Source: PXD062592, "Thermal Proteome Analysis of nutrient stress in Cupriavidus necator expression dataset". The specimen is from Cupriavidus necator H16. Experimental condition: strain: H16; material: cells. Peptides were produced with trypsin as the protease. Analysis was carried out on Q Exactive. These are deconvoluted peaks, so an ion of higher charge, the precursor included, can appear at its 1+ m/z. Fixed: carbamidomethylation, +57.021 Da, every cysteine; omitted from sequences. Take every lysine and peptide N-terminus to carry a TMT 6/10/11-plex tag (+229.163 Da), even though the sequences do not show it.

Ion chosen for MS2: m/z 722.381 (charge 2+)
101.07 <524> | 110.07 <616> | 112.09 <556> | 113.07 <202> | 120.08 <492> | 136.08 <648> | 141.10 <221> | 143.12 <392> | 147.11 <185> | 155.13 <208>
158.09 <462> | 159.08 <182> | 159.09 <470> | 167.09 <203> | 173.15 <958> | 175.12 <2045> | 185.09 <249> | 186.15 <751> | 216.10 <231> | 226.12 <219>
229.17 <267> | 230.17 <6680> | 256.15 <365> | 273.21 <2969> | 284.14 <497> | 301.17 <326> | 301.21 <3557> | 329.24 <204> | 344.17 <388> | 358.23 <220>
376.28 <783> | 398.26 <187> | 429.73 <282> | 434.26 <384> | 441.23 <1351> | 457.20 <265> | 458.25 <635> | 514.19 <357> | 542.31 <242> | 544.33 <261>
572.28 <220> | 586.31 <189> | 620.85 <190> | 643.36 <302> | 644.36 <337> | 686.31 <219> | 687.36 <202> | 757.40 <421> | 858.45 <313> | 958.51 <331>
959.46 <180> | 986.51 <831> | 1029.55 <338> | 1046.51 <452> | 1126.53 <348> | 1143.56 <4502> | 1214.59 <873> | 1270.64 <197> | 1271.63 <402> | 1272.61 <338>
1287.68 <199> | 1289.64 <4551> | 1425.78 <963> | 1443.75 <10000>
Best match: APSGTNTQPWR
Match confidence: 99%
Modifications: only the fixed ones
Neutral mass: 1442.747 Da
Residues the ladder does not order: P9-W10
Identified fragments:
101.07 <524> "immonium Q" | 110.07 <616> "?" | 112.09 <556> "immonium R-17" | 113.07 <202> "?" | 120.08 <492> "?" | 136.08 <648> "?" | 141.10 <221> "?" | 143.12 <392> "?" | 147.11 <185> "?" | 155.13 <208> "?"
158.09 <462> "y1-17" | 159.08 <182> "?" | 159.09 <470> "immonium W" | 167.09 <203> "?" | 173.15 <958> "?" | 175.12 <2045> "y1" | 185.09 <249> "?" | 186.15 <751> "?" | 216.10 <231> "?" | 226.12 <219> "?"
229.17 <267> "?" | 230.17 <6680> "cleaved tag" | 256.15 <365> "?" | 273.21 <2969> "a1" | 284.14 <497> "?" | 301.17 <326> "?" | 301.21 <3557> "b1" | 329.24 <204> "?" | 344.17 <388> "y2-17" | 358.23 <220> "?"
376.28 <783> "?" | 398.26 <187> "b2" | 429.73 <282> "?" | 434.26 <384> "?" | 441.23 <1351> "y3-17" | 457.20 <265> "internal-PSGTN" | 458.25 <635> "y3" | 514.19 <357> "?" | 542.31 <242> "b4" | 544.33 <261> "?"
572.28 <220> "y10^2" | 586.31 <189> "y4" | 620.85 <190> "?" | 643.36 <302> "b5" | 644.36 <337> "?" | 686.31 <219> "?" | 687.36 <202> "y5" | 757.40 <421> "b6" | 858.45 <313> "b7" | 958.51 <331> "a8"
959.46 <180> "y8" | 986.51 <831> "b8" | 1029.55 <338> "?" | 1046.51 <452> "y9" | 1126.53 <348> "y10-17" | 1143.56 <4502> "y10" | 1214.59 <873> "?" | 1270.64 <197> "?" | 1271.63 <402> "?" | 1272.61 <338> "?"
1287.68 <199> "?" | 1289.64 <4551> "?" | 1425.78 <963> "?" | 1443.75 <10000> "parent"